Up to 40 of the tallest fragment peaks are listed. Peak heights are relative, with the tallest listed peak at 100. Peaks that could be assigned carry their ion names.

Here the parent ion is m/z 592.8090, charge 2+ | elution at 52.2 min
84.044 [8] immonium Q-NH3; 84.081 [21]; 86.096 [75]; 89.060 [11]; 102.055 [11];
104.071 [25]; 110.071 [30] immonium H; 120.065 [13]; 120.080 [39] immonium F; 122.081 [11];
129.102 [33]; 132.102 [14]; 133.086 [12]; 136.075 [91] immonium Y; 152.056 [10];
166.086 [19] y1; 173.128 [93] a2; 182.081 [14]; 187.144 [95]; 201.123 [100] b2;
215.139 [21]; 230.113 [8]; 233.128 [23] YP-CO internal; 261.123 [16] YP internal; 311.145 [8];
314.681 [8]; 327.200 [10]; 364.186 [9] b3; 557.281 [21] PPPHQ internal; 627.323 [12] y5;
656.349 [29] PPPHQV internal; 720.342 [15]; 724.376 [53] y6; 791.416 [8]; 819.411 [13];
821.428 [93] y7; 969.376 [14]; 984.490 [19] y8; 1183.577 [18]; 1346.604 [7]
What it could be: {"TVYPPPHQVF": "99%"}
Error: +0.7 ppm; From protein: Uracil-DNA glycosylase (UNG, P13051); Neutral mass: 1183.603 Da

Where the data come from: Species in the dataset: Homo sapiens and Human immunodeficiency virus 1. Recorded for this sample: strain: CD4.221-C*12:02; material: B lymphoblastoid cells; treatment: HIV-1 NL4-3 infection; genotype: virus wild type; time: 3 days post infection; extract: HLA class I peptides (W6/32 immunoprecipitation); fraction: odd fraction pool. Digestion enzyme: none used. Data were collected on Q Exactive HF.